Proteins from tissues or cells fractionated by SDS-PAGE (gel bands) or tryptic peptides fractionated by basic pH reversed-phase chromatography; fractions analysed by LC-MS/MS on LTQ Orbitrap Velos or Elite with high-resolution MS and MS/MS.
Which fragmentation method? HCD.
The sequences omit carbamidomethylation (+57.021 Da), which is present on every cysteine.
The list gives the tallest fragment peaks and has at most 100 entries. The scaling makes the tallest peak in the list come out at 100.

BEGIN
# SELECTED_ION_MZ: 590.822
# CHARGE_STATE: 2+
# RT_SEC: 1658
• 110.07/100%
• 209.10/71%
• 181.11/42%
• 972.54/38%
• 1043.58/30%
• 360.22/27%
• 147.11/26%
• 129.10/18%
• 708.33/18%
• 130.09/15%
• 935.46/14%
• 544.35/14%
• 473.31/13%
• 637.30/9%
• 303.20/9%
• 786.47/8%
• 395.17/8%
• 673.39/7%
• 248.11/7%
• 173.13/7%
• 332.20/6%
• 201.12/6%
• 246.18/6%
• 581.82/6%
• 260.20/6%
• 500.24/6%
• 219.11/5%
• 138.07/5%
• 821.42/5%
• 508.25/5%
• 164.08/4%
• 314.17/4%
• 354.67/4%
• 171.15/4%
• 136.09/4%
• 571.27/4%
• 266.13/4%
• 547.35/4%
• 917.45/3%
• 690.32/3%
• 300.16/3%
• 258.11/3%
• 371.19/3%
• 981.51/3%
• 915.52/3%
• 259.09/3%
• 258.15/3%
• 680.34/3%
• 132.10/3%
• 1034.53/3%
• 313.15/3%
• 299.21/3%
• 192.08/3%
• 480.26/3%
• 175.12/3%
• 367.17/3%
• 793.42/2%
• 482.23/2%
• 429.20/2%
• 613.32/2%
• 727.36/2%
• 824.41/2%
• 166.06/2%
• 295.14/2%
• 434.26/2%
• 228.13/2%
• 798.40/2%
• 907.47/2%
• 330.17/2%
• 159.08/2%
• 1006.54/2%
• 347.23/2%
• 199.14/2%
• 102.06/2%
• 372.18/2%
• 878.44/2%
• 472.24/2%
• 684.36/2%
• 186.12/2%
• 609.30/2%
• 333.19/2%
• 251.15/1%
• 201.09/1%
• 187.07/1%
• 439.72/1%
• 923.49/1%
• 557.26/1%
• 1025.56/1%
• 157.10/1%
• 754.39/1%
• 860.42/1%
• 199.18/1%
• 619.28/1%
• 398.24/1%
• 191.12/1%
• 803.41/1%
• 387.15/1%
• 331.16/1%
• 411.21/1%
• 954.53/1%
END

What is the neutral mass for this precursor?
From (m/z − 1.00728) × 2 we get 1179.629 Da.

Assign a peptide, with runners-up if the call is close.
HAGELEALGGVK (prob. 99%)

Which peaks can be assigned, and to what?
{"imm H": 110.07, "b2+": 209.10, "a2+": 181.11, "y10+": 972.54, "y11+": 1043.58, "y4+": 360.22, "y1+": 147.11, "y1-H2O+": 129.10, "b7+": 708.33, "y1-NH3+": 130.09, "b10+": 935.46, "y6+": 544.35, "y5+": 473.31, "b6+": 637.30, "y3+": 303.20, "y8+": 786.47, "b4+": 395.17, "y7+": 673.39, "b3-H2O+": 248.11, "y2+": 246.18, "p-H2O++": 581.82, "b8+": 821.42, "b5+": 508.25, "internal LEA": 314.17, "b7++": 354.67, "b3+": 266.13, "b10-H2O+": 917.45, "b7-H2O+": 690.32, "internal GEL": 300.16, "internal AGE": 258.11, "internal AGEL": 371.19, "y9+": 915.52, "a7+": 680.34, "b11+": 1034.53, "a5+": 480.26, "a4+": 367.17, "a8+": 793.42, "internal GELE": 429.20, "internal LGG": 228.13, "a10+": 907.47, "internal GE-CO": 159.08, "a11+": 1006.54, "imm E": 102.06, "internal ELE": 372.18, "b9+": 878.44, "a6+": 609.30, "internal EA": 201.09, "internal GE": 187.07, "b9++": 439.72, "y11-H2O+": 1025.56, "internal GV": 157.10, "b9-H2O+": 860.42, "b6-H2O+": 619.28, "b8-H2O+": 803.41, "b8++": 411.21, "y10-H2O+": 954.53}

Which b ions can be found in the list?
b2, b3, b4, b5, b6, b7, b8, b9, b10 and b11.

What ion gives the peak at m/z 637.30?
The peak at m/z 637.30 comes from b6+, that is, the first 6 residues (HAGELE), charge 1+.